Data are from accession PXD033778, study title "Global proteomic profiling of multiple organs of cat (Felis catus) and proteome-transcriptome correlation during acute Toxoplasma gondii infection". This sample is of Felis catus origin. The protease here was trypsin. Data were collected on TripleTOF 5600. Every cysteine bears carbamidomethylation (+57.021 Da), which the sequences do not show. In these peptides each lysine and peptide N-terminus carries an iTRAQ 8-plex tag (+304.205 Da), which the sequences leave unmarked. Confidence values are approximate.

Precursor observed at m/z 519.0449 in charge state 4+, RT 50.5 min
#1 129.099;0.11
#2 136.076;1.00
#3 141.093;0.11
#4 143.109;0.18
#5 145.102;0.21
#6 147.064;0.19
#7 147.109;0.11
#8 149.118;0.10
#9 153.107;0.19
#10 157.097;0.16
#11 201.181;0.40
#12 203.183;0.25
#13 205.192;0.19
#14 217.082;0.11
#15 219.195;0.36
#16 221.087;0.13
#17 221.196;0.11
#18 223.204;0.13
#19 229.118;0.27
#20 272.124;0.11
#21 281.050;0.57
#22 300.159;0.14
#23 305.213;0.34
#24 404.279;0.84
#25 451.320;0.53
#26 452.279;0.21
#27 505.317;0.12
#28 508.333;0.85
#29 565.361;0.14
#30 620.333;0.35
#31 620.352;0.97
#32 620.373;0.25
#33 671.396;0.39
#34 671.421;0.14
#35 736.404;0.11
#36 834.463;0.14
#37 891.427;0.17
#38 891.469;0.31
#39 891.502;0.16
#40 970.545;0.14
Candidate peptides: {"VTDVDGVLDALYGK": "99%"}
PTMs: only the fixed ones
Molecular formula: C79[13C]14H153N21[15N]2O29
Theoretical neutral mass: 2072.1615 Da
Error: -5.3 ppm
Backbone bonds with an ion: 8 of 13
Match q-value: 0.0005
Protein match: PYD and CARD domain containing (PYCARD, A0ABI7YZT8)
Protein's organism: Felis catus
Residues whose order the peaks leave open: T2-D3, V4-D5, V7-L8, D9-L11
Peak labels: imm Y at 136.08; b(3) at 620.35; y(2) at 508.33; b(1) at 404.28; y(1) at 451.32; y(3) at 671.40; whole tag at 305.21; b(6) at 891.47; internal-LD at 229.12; y(9)^2 at 620.37; internal-GV at 157.10; b(5) at 834.46; y(6) at 970.55; internal-TD at 217.08; internal-VDG at 272.12